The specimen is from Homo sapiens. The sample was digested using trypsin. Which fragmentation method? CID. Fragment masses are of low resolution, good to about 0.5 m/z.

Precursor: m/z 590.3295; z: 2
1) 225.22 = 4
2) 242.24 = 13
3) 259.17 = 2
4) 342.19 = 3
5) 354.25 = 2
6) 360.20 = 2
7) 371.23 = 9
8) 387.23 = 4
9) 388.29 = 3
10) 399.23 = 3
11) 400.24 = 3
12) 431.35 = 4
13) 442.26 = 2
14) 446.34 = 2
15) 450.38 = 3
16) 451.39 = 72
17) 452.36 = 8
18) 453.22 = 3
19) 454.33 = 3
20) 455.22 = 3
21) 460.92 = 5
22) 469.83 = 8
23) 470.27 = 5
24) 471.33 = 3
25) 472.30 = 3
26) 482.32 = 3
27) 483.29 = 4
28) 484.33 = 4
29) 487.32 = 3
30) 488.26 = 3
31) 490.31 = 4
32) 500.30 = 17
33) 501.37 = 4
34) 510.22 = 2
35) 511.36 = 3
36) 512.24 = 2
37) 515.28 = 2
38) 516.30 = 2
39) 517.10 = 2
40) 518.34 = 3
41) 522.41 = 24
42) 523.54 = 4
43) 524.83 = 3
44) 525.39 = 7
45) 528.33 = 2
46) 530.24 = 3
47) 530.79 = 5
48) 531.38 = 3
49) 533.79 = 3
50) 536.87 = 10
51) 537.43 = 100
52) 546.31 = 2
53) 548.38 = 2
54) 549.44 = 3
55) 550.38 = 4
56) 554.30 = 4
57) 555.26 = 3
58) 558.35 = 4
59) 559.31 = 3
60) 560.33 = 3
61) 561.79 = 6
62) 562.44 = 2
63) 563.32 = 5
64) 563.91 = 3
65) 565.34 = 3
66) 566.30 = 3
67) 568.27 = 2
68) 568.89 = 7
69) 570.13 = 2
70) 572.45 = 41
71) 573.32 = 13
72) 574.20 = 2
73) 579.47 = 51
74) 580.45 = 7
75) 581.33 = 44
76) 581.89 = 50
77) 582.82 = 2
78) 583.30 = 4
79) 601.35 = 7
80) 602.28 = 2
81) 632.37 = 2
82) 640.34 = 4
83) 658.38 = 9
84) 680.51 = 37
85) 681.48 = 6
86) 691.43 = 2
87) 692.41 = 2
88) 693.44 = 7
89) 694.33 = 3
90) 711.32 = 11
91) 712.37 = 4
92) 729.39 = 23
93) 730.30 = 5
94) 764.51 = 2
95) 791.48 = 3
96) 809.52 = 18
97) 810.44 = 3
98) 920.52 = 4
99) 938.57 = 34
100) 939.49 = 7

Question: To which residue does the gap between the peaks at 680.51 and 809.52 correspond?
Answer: Spacing 129.01 -> glutamate (E), residue mass 129.04.

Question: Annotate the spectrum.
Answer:
- y1, 451.39
- y2, 522.41
- y3, 579.47
- y4, 680.51
- y5, 809.52
- y6, 938.57
- y6^2+, 469.83
- b2, 242.24
- b3, 371.23
- b4, 500.30
- b5, 601.35
- b6, 658.38
- b7, 729.39
- y5-H2O, 791.48
- y6-H2O, 920.52
- b2-NH3, 225.22
- b3-NH3, 354.25
- b4-H2O, 482.32
- b4-NH3, 483.29
- b5-H2O, 583.30
- b6-H2O, 640.34
- b7-H2O, 711.32
- parent-H2O^2+, 581.33
- y1 isotope, 452.36
- b4 isotope, 501.37
- y2 isotope, 523.54
- y3 isotope, 580.45
- b5 isotope, 602.28
- y4 isotope, 681.48
- b7 isotope, 730.30
- y5 isotope, 810.44
- y6 isotope, 939.49

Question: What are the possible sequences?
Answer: LQEETGAK[TMTpro] (prob. 99%)